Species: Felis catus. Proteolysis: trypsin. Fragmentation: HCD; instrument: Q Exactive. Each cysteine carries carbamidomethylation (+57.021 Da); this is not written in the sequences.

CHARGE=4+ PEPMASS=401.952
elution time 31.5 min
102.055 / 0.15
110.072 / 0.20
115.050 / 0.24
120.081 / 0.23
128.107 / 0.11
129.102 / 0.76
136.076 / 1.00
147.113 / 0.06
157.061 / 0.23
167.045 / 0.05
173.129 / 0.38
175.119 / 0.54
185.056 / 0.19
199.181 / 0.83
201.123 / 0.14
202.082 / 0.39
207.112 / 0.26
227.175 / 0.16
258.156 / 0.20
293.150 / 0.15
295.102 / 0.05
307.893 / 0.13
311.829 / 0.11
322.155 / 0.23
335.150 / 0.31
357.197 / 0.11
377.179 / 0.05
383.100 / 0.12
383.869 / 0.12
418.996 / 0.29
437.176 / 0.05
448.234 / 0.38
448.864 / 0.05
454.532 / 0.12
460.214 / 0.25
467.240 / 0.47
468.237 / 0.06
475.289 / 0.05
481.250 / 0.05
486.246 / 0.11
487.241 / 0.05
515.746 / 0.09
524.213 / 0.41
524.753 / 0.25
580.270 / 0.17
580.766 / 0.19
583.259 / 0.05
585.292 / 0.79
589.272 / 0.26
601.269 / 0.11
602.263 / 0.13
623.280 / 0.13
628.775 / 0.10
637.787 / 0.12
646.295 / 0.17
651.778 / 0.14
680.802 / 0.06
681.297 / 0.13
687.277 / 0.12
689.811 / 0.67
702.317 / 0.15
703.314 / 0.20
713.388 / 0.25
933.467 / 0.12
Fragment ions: {"y1 +R": 175.119, "y2 +C": 335.150, "y3 +I": 448.234, "y4 +H": 585.292, "y4(2+)": 293.150, "y5 +K": 713.388, "y5(2+)": 357.197, "y7 +GY": 933.467, "y7(2+)": 467.240, "y7(3+)": 311.829, "y8(2+) +D": 524.753, "y9(2+) +E": 589.272, "y10(2+) +N": 646.295, "y11(2+) +S": 689.811, "y11(3+)": 460.214, "b2 +II": 227.175, "y8-H2O(2+)": 515.746, "y9-H2O(2+)": 580.270, "y9-NH3(2+)": 580.766, "y10-NH3(2+)": 637.787, "y11-H2O(2+)": 680.802, "y11-NH3(2+)": 681.297, "a2": 199.181, "internal IS-CO": 173.129, "internal IS": 201.123, "internal SN": 202.082, "internal GYKH": 486.246, "Imm-E": 102.055, "Imm-H": 110.072, "Imm-Y": 136.076}
Matches:
  IISNEDGYKHICR - 99%
Molecular formula: C68H109N21O22S; Bonds covered: 10 of 12; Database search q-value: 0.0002; Taxon: Felis catus; Observed mass: 1603.779 Da; Stretches of unproven order: G7-Y8